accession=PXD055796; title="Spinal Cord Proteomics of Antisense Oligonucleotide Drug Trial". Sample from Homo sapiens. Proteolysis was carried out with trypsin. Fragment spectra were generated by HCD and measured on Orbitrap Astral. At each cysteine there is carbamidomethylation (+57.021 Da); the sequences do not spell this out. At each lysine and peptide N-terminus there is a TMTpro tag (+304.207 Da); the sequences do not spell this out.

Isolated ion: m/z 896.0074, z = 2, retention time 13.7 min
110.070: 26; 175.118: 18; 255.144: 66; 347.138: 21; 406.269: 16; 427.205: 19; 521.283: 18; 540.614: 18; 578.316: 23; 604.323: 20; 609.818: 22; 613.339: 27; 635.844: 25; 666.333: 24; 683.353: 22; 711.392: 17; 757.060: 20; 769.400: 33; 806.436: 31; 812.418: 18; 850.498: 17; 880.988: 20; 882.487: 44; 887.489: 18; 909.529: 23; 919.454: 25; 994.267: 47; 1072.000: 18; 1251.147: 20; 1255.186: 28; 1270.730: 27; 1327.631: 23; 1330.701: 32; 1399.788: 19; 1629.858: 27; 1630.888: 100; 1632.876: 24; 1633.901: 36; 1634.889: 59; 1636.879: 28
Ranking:
#1 SETFLLLQPWPR, very high
Molecular formula: C79[13C]7H132N18[15N]2O21
Bonds covered: 6 of 11
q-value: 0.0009
Protein: Transmembrane protein 132A (TMEM132A, Q24JP5)
Location: 78-89
Measured neutral mass: 1790.000 Da
Order taken from the database: T3-F4, Q8-P11
Labelled peaks:
* 255.144 = y2-NH3
* 882.487 = b5
* 769.400 = b4
* 1270.730 = y10
* 666.333 = y5-NH3
* 909.529 = y7
* 683.353 = y5
* 604.323 = b3-H2O
* 1399.788 = y11
* 521.283 = b2
* 887.489 = precursor-NH3++
* 175.118 = y1